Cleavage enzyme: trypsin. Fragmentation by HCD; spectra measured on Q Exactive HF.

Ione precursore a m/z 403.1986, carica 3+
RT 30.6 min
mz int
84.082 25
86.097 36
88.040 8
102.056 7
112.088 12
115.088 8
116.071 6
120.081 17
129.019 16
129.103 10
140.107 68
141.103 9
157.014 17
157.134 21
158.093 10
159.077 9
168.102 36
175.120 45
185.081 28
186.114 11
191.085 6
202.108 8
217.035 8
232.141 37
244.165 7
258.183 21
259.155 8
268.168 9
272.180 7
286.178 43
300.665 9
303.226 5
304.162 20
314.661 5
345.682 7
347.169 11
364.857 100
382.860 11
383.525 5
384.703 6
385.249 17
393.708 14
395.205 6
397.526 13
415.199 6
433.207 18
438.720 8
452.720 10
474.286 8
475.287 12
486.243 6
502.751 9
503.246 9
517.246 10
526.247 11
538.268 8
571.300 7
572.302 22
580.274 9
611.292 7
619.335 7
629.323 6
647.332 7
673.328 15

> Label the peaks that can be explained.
[(175.120, "y1"), (304.162, "y2"), (433.207, "y3"), (580.274, "y4"), (364.857, "y8+++"), (314.661, "b5++"), (452.720, "b7++"), (517.246, "b8++"), (158.093, "y1-NH3"), (415.199, "y3-H2O"), (502.751, "y7-NH3++"), (538.268, "y8-NH3++"), (611.292, "b5-NH3"), (88.040, "a1"), (159.077, "a2"), (397.526, "p-NH3+++"), (102.056, "imm E"), (112.088, "imm R-NH3"), (120.081, "imm F")]

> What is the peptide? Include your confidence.
1. DARREFEER (99%)